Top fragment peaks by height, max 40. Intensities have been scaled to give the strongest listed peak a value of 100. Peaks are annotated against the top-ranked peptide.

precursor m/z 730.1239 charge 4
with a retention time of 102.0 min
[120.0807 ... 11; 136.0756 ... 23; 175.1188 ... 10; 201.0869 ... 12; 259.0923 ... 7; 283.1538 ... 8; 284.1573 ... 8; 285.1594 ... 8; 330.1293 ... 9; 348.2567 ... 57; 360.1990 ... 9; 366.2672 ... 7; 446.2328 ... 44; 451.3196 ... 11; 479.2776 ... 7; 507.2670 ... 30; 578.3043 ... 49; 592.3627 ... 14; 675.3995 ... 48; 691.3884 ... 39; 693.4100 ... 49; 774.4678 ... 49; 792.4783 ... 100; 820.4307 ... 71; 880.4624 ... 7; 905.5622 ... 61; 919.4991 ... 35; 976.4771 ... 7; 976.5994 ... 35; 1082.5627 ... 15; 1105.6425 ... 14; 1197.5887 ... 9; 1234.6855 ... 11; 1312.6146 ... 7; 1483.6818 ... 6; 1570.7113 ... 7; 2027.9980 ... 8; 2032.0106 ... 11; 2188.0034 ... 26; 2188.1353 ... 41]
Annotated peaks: 175.1188 y1+ +R | 360.1990 y3+ +NA | 507.2670 y4+ +F | 578.3043 y5+ +A | 691.3884 y6+ +L | 820.4307 y7+ +E | 919.4991 y8+ +V | 1082.5627 y9+ +Y | 1197.5887 y10+ +D | 1312.6146 y11+ +D | 1483.6818 y13+ +GN | 1570.7113 y14+ +S | 479.2776 b2+ +(tmtpro)-SS | 592.3627 b3+ +I | 693.4100 b4+ +T | 792.4783 b5+ +V | 905.5622 b6+ +I | 976.5994 b7+ +A | 1105.6425 b8+ +E | 1234.6855 b9+ +E | 675.3995 b4-H2O+ | 774.4678 b5-H2O+ | 201.0869 AE internal | 259.0923 EE internal | 330.1293 AEE internal | 120.0807 F immonium | 136.0756 Y immonium
Assignment: (tmtpro)-SSITVIAEELSGNDDYVELAFNAR (almost certain, 99%)
Molecular formula: C121[13C]7H202N30[15N]2O45
Precursor error: -0.4 ppm
Bond coverage: 20 of 23
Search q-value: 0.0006
Taxon: Rattus norvegicus
Order not fixed by the main ion series: S1-S2, G12-N13, N22-A23

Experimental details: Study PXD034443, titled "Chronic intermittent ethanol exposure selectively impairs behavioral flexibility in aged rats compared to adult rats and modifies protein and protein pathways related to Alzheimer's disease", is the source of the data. The sample was prepared from Rattus norvegicus. Sample conditions: material: hippocampus; time: aged (70 weeks old at start); tmt mix: ethanol gavage and water gavage rats; fraction: 19. The digestion used trypsin. Mass spectrometer used: Q Exactive HF.